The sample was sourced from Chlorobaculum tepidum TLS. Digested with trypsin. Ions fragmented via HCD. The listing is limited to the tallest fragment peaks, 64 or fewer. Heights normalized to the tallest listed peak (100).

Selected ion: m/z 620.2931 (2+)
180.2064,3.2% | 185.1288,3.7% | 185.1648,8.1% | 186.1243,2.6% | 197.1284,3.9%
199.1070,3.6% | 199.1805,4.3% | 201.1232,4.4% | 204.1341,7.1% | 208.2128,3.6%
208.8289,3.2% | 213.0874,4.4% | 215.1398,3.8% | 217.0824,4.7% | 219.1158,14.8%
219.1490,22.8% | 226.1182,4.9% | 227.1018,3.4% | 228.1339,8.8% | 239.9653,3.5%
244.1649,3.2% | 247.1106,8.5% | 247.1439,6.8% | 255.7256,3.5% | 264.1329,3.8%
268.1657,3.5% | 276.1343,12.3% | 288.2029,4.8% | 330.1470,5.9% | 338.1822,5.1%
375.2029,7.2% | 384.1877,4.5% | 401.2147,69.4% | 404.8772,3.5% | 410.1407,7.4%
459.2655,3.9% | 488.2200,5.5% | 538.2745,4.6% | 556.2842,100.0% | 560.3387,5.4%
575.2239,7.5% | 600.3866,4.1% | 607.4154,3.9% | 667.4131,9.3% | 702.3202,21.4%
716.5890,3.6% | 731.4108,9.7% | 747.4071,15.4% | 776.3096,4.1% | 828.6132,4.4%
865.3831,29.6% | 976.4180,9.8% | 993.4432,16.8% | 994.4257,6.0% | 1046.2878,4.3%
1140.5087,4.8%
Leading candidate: VFQYWDPER - very high
Modified residues: none
Calculated mass: 1238.5720 Da
Precursor mass error: -0.3 ppm
Share of listed intensity explained: 37%
From protein: ABC transporter, periplasmic substrate-binding protein (CT0670, Q8KEL8)
Stretches of unproven order: W5-D6, P7-R9
Marked peaks: a2 = 219.1490, b2 = 247.1439, b3 = 375.2029, y3-NH3 = 384.1877, y3 = 401.2147, y7-H2O(2+) = 488.2200, y5 = 702.3202, y6 = 865.3831, y7-NH3 = 976.4180, y7 = 993.4432, y8 = 1140.5087